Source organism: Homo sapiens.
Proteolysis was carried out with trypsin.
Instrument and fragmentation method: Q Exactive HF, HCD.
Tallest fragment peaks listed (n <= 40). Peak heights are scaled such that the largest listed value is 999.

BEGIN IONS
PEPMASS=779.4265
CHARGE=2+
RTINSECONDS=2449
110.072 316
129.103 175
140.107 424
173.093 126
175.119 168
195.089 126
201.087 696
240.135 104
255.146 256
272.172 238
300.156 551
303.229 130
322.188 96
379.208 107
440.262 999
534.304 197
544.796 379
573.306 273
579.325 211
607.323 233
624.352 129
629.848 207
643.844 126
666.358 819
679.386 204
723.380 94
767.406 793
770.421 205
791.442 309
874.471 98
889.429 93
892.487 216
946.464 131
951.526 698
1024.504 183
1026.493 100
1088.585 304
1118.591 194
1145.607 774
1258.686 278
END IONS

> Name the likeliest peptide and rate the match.
AEVLGHK[+56.0262]TPEPAPR, 90%

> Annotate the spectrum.
imm(H) (110.072) | a2 (173.093) | y1 (175.119) | internal GH (195.089) | b2 (201.087) | y2-NH3 (255.146) | y2 (272.172) | b3 (300.156) | internal HK[+56.0262] (322.188) | internal GHK[+56.0262] (379.208) | y4 (440.262) | y9++ (544.796) | y10++ (573.306) | a6 (579.325) | b6 (607.323) | y11++ (629.848) | b12++ (643.844) | y6 (666.358) | y12++ (679.386) | y7 (767.406) | parent-H2O++ (770.421) | b7 (791.442) | b8-H2O (874.471) | b8 (892.487) | y8 (951.526) | y9 (1088.585) | b10 (1118.591) | y10 (1145.607) | y11 (1258.686)